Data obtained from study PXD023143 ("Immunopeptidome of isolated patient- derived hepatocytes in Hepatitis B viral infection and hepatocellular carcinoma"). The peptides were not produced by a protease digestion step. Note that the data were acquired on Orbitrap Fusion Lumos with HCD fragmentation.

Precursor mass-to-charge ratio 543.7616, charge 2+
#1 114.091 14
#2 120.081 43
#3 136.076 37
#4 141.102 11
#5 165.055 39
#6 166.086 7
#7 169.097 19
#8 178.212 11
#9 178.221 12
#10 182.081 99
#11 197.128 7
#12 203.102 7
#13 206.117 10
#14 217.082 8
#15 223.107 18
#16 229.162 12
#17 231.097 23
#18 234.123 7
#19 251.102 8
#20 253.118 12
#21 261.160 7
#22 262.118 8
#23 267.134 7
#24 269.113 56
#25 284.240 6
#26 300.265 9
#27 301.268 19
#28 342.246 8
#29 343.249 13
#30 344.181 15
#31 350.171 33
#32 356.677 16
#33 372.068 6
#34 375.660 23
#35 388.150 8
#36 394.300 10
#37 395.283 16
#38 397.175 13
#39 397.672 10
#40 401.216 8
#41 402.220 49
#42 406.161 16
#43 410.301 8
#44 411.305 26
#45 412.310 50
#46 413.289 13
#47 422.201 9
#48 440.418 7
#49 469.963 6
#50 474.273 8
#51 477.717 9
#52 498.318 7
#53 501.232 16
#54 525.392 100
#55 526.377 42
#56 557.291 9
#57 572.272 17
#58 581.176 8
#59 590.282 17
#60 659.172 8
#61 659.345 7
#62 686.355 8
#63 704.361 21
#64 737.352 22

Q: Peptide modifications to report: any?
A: None.

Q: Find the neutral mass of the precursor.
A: 1085.509 Da, i.e. (m/z − 1.00728) × 2.

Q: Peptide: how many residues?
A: The peptide is 9 residues long.

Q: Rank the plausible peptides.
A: EEFLAFPAY, 99%

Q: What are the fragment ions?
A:
120.081  Imm-F
136.076  Imm-Y
182.081  y(1)
231.097  a(2)
253.118  y(2)
350.171  y(3)
388.150  b(3)-18
406.161  b(3)
501.232  b(4)-18
572.272  b(5)-18
590.282  b(5)
737.352  b(6)

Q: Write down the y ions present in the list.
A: y1, y2 and y3.

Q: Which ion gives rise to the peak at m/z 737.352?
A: m/z 737.352 is due to b(6), that is, the first 6 residues (EEFLAF), charge 1+.

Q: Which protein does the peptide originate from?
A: Unconventional myosin-Ie (MYO1E, Q12965), residues 302 to 310.